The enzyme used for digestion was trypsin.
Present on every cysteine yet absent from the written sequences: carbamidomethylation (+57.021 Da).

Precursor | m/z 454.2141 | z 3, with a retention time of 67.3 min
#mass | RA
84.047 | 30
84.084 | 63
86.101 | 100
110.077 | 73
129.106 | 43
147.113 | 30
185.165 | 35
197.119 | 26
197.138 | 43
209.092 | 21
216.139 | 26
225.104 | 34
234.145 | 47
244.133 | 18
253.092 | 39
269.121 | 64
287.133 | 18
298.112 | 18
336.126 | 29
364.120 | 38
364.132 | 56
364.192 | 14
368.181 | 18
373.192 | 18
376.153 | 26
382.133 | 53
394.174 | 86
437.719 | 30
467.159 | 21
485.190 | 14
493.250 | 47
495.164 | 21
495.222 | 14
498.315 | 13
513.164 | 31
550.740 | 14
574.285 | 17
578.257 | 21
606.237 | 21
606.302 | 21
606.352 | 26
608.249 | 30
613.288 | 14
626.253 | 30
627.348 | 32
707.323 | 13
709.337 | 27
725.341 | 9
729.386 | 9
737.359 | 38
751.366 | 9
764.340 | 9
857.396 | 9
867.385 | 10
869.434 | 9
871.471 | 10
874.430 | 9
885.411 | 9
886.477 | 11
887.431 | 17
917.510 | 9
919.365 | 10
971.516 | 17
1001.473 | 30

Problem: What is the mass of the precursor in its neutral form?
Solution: The m/z less the proton mass (1.00728), all multiplied by 3, is 1359.620 Da.

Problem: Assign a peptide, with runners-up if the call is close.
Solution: ELEDHMIVCSK 99%

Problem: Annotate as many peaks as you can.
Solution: 147.113 y1, 234.145 y2, 394.174 y3, 437.719 y7++, 493.250 y4, 495.222 y8++, 550.740 y9-H2O++, 737.359 y6, 857.396 y7-NH3, 874.430 y7

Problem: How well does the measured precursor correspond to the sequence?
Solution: The computed m/z is 454.2127; the error is therefore +3.1 ppm.